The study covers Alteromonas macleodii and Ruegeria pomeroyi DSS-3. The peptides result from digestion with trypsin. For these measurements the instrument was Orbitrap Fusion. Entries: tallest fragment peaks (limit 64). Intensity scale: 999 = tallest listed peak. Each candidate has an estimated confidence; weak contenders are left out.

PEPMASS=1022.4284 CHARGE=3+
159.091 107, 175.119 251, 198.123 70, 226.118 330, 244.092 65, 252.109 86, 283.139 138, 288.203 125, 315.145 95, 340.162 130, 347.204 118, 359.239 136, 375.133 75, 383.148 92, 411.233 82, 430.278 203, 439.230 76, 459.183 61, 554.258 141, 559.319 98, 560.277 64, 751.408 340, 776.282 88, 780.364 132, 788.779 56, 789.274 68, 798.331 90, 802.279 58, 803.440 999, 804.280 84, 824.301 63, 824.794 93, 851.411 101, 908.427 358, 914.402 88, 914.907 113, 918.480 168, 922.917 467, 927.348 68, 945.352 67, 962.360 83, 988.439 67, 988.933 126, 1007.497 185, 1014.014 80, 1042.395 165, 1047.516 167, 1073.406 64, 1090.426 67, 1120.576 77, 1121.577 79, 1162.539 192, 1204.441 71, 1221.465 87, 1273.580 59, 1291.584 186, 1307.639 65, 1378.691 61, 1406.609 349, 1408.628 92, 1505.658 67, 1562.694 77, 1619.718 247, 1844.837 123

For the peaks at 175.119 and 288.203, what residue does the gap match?
That is a gap of 113.084, so it matches leucine or isoleucine (L/I) (residue mass 113.084).

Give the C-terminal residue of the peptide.
R, arginine.

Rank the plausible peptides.
MDQNTDAWQMPQGGVDEDEDPFEAALR
Confidence in the match: 0.90
Next best: none

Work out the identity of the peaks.
159.091: W immonium
175.119: y1
198.123: internal PQ-CO
226.118: internal PQ
244.092: internal DQ
283.139: internal PQG
288.203: y2
315.145: internal WQ
340.162: internal PQGG
359.239: y3
375.133: b3
430.278: y4
439.230: internal PQGGV
459.183: internal DQNT
554.258: internal PQGGVD
559.319: y5
776.282: b7
803.440: y7
914.402: y17-NH3 2+
914.907: y17-NH3 2+ 13C
922.917: y17 2+
945.352: b8-NH3
962.360: b8
988.439: y18 2+
988.933: y18 2+ 13C
1047.516: y9
1073.406: b9-NH3
1090.426: b9
1162.539: y10
1204.441: b10-NH3
1221.465: b10
1273.580: y11-H2O
1291.584: y11
1406.609: y12
1505.658: y13
1562.694: y14
1619.718: y15
1844.837: y17

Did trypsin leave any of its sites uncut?
Zero missed sites.

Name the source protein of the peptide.
RNA pyrophosphohydrolase (rppH, Q5LMH8, Ruegeria pomeroyi), residues 32 to 58.

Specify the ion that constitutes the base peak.
m/z: 803.440 | Ion: y7 | Description: the last 7 residues (PFEAALR), charge 1+

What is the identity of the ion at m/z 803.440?
The signal at m/z 803.440 is annotated y7: the last 7 residues (PFEAALR), charge 1+.